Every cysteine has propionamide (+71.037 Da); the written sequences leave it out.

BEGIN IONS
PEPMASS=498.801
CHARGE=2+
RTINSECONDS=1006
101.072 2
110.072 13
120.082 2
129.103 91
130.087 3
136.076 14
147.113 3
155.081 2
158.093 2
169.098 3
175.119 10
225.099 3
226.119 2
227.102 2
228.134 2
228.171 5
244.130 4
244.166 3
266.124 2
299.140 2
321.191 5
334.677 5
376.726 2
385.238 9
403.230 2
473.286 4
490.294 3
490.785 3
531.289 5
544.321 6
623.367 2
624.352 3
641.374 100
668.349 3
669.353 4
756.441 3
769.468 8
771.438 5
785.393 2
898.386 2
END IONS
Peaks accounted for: {"101.072": "a2", "158.093": "y1-NH3", "169.098": "PA internal", "175.119": "y1", "226.119": "PAG internal", "228.134": "b3", "228.171": "VK internal", "321.191": "y7++", "376.726": "y8-NH3++", "385.238": "y8++", "403.230": "b10-NH3++", "473.286": "y5", "544.321": "y6", "624.352": "y7-NH3", "641.374": "y7", "769.468": "y8"}
First choice: AGVKPAGLGAR, probability 99%
Molecular formula: C43H77N15O12; Intensity explained: 47%; Bonds covered: 5 of 10; Observed mass: 995.587 Da

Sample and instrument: Protease: trypsin. The peptides were measured on Q Exactive.